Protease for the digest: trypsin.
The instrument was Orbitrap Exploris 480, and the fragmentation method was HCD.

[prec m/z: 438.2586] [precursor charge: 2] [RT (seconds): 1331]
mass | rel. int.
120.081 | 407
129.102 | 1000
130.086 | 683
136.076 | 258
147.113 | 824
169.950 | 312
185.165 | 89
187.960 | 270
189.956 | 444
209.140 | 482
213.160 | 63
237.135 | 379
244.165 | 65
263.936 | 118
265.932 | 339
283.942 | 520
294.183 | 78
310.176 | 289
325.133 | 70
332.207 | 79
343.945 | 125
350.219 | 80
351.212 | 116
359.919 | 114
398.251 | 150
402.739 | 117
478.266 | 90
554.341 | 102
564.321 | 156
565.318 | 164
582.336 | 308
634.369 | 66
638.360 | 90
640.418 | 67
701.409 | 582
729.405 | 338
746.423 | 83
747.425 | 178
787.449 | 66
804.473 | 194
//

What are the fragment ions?
y1+ (147.113) | y2+ (294.183) | y4+ (478.266) | y5+ (634.369) | y7+ (804.473) | y7++ (402.739) | b4+ (398.251) | b6+ (582.336) | b7+ (729.405) | y1-H2O+ (129.102) | y1-NH3+ (130.086) | y7-NH3+ (787.449) | b6-H2O+ (564.321) | a6+ (554.341) | a7+ (701.409) | immonium F (120.081)

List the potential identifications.
AGLRPSFK [secure]

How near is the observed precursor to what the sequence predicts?
That is an error of +0.2 ppm, since the calculated m/z is 438.2585.

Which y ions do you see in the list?
y1, y2, y4, y5 and y7.